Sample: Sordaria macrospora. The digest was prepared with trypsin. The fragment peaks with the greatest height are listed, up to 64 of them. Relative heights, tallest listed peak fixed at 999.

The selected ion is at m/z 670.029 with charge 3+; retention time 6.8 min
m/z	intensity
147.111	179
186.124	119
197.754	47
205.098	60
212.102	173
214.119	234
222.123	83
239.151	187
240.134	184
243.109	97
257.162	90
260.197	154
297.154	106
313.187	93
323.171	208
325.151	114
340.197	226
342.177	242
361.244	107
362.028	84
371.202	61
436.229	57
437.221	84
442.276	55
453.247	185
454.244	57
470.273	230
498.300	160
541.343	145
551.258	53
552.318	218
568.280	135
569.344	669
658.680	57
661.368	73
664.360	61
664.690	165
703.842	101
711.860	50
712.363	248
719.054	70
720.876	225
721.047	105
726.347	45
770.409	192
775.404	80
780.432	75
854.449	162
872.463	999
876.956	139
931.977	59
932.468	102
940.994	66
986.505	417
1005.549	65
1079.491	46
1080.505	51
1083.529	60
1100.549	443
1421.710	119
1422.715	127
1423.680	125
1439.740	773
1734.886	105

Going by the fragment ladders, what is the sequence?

The precursor is at m/z 670.029, its charge is 3+, and its neutral mass is 2007.065 Da.

Starting from water plus a proton (19.018), the y series reads from the C-terminus:
y1 147.111: +128.093 = K
y2 260.197: +113.086 = L/I
y3 361.244: +101.047 = T
y4 498.300: +137.056 = H
y5 661.368: +163.068 = Y
y6 775.404: +114.036 = N
y7 872.463: +97.059 = P
y8 986.505: +114.042 = N
y9 1100.549: +114.044 = N
y? 1439.740: +339.191 = residues left unassigned
From the final y ion to the whole peptide (MH+): 568.33 = residues left unassigned

b ladder, read from the N-terminal end, beginning with a proton (1.007):
b2 257.162: +256.155 = a gap (could be K + Q, in either order)
b3 371.202: +114.040 = N
b4 470.273: +99.071 = V
b5 569.344: +99.071 = V
b7 780.432: +211.088 = a gap (could be N + P, in either order)

From b 780.432, y 1100.549 and the neutral mass: 128.10 = K

So far the sequence reads [256.155 Da]NVV[211.088 Da]KNNPNYHTLK, with masses in place of the unread parts. Mass does not tell L from I, so L stands for either.

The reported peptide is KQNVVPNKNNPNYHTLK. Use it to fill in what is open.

KQ weighs 256.154, for the gap of 256.155.
PN weighs 211.096, for the gap of 211.088.
Its calculated mass is 2007.065 Da, and the precursor gives 2007.065.

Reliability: 0.99
Fragment assignments: 872.463 y7 | 1439.740 y12 | 569.344 b5 | 1100.549 y9 | 986.505 y8 | 342.177 internal QNV | 214.119 internal NV | 470.273 b4 | 340.197 internal PNK | 552.318 b5-NH3 | 239.151 b2-H2O | 453.247 b4-NH3 | 240.134 b2-NH3 | 147.111 y1 | 212.102 internal PN | 854.449 y7-H2O | 498.300 y4 | 260.197 y2 | 541.343 a5 | 568.280 internal PNKNN | 1422.715 y12-NH3 | 1421.710 y12-H2O | 186.124 internal NV-CO | 361.244 y3 | 1734.886 y15-NH3 | 243.109 internal QN | 313.187 internal NVV | 257.162 b2 | 775.404 y6 | 780.432 b7 | 661.368 y5 | 1005.549 b9-NH3 | 371.202 b3 | 664.360 precursor-NH3³⁺ | 1083.529 y9-NH3 | 931.977 y16-NH3²⁺ | 454.244 internal PNKN | 442.276 a4 | 711.860 y12-NH3²⁺